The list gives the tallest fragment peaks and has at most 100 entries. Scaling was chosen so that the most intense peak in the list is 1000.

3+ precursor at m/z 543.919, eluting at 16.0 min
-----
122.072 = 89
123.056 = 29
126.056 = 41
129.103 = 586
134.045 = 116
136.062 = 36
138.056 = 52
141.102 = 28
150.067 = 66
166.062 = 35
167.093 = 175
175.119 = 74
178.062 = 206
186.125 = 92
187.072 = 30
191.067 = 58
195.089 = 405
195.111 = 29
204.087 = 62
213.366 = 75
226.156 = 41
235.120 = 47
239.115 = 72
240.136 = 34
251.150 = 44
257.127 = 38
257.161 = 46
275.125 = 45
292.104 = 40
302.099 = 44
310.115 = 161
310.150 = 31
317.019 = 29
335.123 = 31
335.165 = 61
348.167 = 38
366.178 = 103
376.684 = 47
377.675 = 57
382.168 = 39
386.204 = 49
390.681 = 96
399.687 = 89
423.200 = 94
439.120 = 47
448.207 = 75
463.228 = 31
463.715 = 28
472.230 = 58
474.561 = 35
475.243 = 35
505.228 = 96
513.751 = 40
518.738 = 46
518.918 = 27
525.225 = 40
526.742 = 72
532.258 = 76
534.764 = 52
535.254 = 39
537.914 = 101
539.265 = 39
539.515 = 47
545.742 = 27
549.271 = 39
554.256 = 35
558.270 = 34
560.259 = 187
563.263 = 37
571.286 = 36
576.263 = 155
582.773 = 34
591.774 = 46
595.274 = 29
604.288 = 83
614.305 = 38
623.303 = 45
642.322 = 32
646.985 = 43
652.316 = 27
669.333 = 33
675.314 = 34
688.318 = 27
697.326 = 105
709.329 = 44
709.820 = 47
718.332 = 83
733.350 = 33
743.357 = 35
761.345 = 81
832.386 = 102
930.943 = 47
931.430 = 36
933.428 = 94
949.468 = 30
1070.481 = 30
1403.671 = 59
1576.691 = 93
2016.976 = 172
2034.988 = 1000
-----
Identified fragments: 134.045 y1, 191.067 y2, 448.207 y4, 505.228 y5, 576.263 y6, 761.345 y8, 832.386 y9, 933.428 y10, 1070.481 y11, 604.288 y12^2+, 718.332 y14^2+, 195.089 b2, 310.115 b3, 423.200 b4, 560.259 b5, 697.326 b6, 399.687 b7^2+, 463.715 b9^2+, 563.263 b11^2+, 591.774 b12^2+, 302.099 y3-H2O, 526.742 y11-H2O^2+, 595.274 y12-H2O^2+, 652.316 y13-NH3^2+, 709.329 y14-H2O^2+, 709.820 y14-NH3^2+, 292.104 b3-H2O, 390.681 b7-H2O^2+, 518.738 b10-H2O^2+, 554.256 b11-H2O^2+, 582.773 b12-H2O^2+, 167.093 a2, 537.914 parent-H2O^3+, 257.127 int AGQ, 257.161 int AGK, 310.150 int HTA, 366.178 int HDI, 386.204 int AGKE
Candidate: GHDIHHTAGQAGKEGD (0.99)
Intensity explained: 41%; Bond coverage: 13 of 15; Observed mass: 1628.735 Da; Residues the ladder does not order: G1-H2, K13-E14

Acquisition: Derived from Homo sapiens. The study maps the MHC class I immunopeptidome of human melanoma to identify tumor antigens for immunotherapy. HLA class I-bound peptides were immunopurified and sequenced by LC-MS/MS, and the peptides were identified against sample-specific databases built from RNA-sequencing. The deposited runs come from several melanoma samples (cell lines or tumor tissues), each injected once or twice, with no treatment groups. Conditions of this sample: extract: MHC class I immunoprecipitated peptides. Sample preparation did not include digestion with a protease. Mass spectrometer: orbitrap.